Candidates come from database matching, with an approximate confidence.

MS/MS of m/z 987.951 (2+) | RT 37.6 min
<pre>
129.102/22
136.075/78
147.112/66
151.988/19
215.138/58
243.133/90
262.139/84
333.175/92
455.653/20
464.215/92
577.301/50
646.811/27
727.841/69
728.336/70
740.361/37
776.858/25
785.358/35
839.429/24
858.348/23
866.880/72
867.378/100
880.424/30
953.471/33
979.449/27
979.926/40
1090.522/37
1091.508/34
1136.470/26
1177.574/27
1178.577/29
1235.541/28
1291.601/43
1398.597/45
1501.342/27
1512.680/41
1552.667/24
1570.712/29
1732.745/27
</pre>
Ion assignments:
147.11  y1
262.14  y2
333.18  y3
464.22  y4
577.30  y5
740.36  y6
839.43  y7
953.47  y8
1090.52  y9
1177.57  y10
1291.60  y11
727.84  y12++
785.36  y13++
1732.75  y14
866.88  y14++
243.13  b2
1136.47  b9
1235.54  b10
1398.60  b11
129.10  y1-H2O
1552.67  y13-NH3
215.14  a2
136.08  imm Y
728.34  y12++ 13C
867.38  y14++ 13C
1178.58  y10 13C
Potential peptides:
  LEYN[+0.9840]YNSHNVYIMADK	high, 90%
Modified residues: deamidation on N4
Theoretical neutral mass: 1973.8829 Da
Intensity explained: 80%
Backbone bonds with an ion: 14 of 15
Source protein: Green fluorescent protein (GFP, P42212)
Position in protein: 141-156
Protein's organism: Aequorea victoria
Observed mass: 1973.887 Da
Residues whose order the peaks leave open: L1-E2

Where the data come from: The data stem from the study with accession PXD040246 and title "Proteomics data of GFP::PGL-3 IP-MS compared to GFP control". The sample was prepared from Caenorhabditis elegans. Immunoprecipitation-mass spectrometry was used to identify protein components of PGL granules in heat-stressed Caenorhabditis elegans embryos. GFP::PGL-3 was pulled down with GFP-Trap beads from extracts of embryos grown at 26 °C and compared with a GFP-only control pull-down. The sample: material: embryos; treatment: heat stress (26 °C); extract: GFP-Trap immunoprecipitation. The sample was digested using trypsin. Acquisition: HCD on Orbitrap Exploris 480.